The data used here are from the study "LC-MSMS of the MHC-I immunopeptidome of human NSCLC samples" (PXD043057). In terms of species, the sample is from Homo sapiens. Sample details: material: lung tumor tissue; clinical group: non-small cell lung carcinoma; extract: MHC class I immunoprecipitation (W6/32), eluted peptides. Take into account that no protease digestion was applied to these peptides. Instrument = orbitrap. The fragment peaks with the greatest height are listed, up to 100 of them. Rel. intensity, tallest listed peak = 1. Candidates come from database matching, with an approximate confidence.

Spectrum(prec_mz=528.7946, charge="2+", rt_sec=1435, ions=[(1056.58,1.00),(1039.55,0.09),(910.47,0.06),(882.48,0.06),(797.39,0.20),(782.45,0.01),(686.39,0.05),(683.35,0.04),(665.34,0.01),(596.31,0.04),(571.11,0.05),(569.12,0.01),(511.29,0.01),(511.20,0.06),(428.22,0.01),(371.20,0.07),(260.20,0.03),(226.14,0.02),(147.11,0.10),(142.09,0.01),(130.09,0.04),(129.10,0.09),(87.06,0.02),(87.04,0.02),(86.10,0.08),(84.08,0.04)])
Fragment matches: [(147.11, "y1"), (260.20, "y2"), (686.39, "y7"), (371.20, "b3"), (428.22, "b4"), (596.31, "b6"), (683.35, "b7"), (797.39, "b8"), (910.47, "b9"), (129.10, "y1-H2O"), (130.09, "y1-NH3"), (665.34, "b7-H2O"), (882.48, "a9"), (1056.58, "p"), (84.08, "imm(K-NH3)"), (86.10, "imm(L/I)"), (87.06, "imm(N)")]
Possible identities:
- RVDGPASNLK (confidence 0.99)
PTMs: none | Mass error: +2.2 ppm | Matched intensity: 87% | Bonds covered: 6 of 9 | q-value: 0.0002 | Protein match: Collagen alpha-3(VI) chain (COL6A3, P12111) | Protein positions: 955-964 | Species: Homo sapiens | Neutral mass: 1055.575 Da